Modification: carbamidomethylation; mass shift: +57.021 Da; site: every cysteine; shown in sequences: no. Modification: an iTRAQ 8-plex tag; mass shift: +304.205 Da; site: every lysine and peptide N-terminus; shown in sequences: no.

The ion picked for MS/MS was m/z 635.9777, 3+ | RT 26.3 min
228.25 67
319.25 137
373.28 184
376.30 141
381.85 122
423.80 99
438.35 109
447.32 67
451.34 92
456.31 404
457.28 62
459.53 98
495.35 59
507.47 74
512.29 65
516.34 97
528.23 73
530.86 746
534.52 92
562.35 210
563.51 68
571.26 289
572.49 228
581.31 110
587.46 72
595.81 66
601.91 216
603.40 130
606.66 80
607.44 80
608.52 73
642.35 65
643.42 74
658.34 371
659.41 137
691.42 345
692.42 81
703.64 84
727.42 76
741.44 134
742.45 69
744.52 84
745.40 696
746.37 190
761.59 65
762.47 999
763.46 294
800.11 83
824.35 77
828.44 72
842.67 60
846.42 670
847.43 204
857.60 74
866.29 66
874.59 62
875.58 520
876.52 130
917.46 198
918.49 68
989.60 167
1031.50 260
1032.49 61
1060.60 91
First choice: AADEALNATSSN(+0.98)GSHR
Confidence: very likely, 95%
Runners-up: none
Mods: deamidation on N12; Elemental formula: C69[13C]7H124N25[15N]O31; Theoretical neutral mass: 1904.9131 Da; Mass error: -1.0 ppm; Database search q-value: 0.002; Observed mass: 1904.911 Da
Ions assigned: 456.31: y(4); 571.26: y(5); 658.34: y(6); 745.40: y(7); 373.28: y(7)(2+); 846.42: y(8); 423.80: y(8)(2+); 917.46: y(9); 459.53: y(9)(2+); 1031.50: y(10); 516.34: y(10)(2+); 376.30: b(1); 447.32: b(2); 562.35: b(3); 691.42: b(4); 762.47: b(5); 875.58: b(6); 989.60: b(7); 1060.60: b(8); 530.86: b(8)(2+); 581.31: b(9)(2+); 727.42: y(7)-18; 828.44: y(8)-18; 744.52: b(5)-18; 438.35: y(4)-18 or b(6)(2+); 457.28: y(4) isotope; 563.51: b(3) isotope; 659.41: y(6) isotope; 692.42: b(4) isotope; 746.37: y(7) isotope; 763.46: b(5) isotope; 847.43: y(8) isotope; 876.52: b(6) isotope; 918.49: y(9) isotope; 1032.49: y(10) isotope

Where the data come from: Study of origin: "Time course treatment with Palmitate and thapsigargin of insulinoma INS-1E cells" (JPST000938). The sample analysed here came from Rattus rattus. Sample conditions: material: INS-1E insulinoma cells; strain: INS-1E. Protein cleavage by trypsin. Spectra from LTQ Orbitrap Velos, fragmentation method CID. The fragment scans are low resolution (about ±0.5 m/z).